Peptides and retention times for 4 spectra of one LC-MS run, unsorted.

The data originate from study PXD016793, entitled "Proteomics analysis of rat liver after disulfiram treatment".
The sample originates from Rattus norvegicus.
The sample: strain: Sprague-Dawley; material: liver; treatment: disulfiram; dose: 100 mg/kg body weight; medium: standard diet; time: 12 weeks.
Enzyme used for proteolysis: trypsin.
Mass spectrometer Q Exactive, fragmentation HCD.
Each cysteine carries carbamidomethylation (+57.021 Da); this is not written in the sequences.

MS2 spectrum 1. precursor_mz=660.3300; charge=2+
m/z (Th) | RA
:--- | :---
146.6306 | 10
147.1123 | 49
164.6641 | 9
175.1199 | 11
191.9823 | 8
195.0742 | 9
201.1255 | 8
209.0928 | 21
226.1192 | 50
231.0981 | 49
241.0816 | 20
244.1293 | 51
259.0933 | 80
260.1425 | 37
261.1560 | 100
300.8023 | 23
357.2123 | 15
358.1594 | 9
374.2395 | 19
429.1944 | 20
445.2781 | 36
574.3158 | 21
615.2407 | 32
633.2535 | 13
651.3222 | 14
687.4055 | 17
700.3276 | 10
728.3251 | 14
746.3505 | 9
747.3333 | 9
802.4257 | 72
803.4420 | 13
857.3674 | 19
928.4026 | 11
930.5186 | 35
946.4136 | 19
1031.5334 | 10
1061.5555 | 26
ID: EEMKDIEALNK
Confidence: almost certain, 99%
Alternatives: none in contention
Interpreted peaks:
mz,ion
147.1123,y1
231.0981,a2
241.0816,b2-H2O
244.1293,y2-NH3
259.0933,b2
260.1425,int MK
261.1560,y2
357.2123,y3-NH3
358.1594,int DIE
374.2395,y3
429.1944,b7-H2O²⁺
445.2781,y4
574.3158,y5
615.2407,b5-H2O
633.2535,b5
651.3222,precursor-H2O²⁺
687.4055,y6
728.3251,b6-H2O
746.3505,b6
802.4257,y7
857.3674,b7-H2O
928.4026,b8-H2O
930.5186,y8
946.4136,b8
1061.5555,y9
tR = 58.4 min

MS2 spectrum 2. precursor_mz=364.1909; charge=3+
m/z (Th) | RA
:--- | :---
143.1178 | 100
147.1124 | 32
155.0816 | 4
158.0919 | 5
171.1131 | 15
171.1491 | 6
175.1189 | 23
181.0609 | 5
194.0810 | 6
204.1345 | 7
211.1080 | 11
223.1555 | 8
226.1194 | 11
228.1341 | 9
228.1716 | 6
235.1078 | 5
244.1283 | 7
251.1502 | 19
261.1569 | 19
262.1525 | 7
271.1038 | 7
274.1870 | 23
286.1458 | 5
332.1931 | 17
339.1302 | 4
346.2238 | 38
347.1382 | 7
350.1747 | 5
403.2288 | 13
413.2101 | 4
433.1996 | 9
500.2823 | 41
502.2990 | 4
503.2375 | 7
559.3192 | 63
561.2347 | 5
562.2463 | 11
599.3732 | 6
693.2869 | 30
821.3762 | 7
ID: AVVKMEGDNK
Confidence: almost certain, 99%
Alternatives: none in contention
Interpreted peaks:
mz,ion
143.1178,a2
147.1124,y1
171.1131,b2
244.1283,y2-NH3
261.1569,y2
433.1996,y4
562.2463,y5
693.2869,y6
821.3762,y7
tR = 28.0 min

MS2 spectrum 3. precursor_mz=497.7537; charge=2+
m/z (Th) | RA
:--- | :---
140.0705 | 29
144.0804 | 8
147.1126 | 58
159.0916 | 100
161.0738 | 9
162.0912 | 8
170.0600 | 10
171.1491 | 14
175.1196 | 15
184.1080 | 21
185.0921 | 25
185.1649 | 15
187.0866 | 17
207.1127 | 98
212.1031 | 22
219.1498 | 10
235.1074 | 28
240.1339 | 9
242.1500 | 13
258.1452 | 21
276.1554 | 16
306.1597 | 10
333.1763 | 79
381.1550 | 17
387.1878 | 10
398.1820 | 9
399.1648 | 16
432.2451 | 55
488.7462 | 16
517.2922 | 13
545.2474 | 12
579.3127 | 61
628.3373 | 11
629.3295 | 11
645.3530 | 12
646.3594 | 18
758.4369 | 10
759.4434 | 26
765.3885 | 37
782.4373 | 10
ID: QTWFVGEK
Confidence: almost certain, 99%
Alternatives: none in contention
Interpreted peaks:
mz,ion
147.1126,y1
159.0916,imm. W
212.1031,b2-H2O
258.1452,y2-H2O
276.1554,y2
333.1763,y3
398.1820,b3-H2O
399.1648,b3-NH3
432.2451,y4
488.7462,precursor-H2O²⁺
545.2474,b4-H2O
579.3127,y5
765.3885,y6
tR = 73.9 min

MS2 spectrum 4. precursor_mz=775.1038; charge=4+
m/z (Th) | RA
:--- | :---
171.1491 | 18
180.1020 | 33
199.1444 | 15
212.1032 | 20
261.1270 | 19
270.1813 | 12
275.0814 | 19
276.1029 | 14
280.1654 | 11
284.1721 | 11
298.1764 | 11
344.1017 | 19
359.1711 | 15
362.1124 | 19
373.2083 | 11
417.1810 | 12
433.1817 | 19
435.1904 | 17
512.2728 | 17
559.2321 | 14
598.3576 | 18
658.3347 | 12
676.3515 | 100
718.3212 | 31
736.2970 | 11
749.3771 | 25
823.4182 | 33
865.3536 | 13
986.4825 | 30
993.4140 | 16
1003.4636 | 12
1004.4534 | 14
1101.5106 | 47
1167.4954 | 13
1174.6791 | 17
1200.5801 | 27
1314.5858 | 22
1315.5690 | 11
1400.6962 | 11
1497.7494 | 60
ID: IM(ox)SSPWM(ox)QVCNSFPSLVDYFPGTHHK
Confidence: almost certain, 99%
Alternatives: none in contention
Interpreted peaks:
mz,ion
261.1270,b2
275.0814,int CN
276.1029,int M(ox)Q
280.1654,int PSL-H2O
284.1721,y2
298.1764,int PSL
344.1017,int CNS-H2O
362.1124,int CNS
417.1810,b4-H2O
435.1904,b4
512.2728,int PSLVD
559.2321,int PWM(ox)Q
658.3347,y6-H2O
676.3515,y6
718.3212,b6
749.3771,y13²⁺
823.4182,y7
865.3536,b7
986.4825,y8
993.4140,b8
1003.4636,y17²⁺
1101.5106,y9
1200.5801,y10
1400.6962,y12
1497.7494,y13
tR = 134.6 min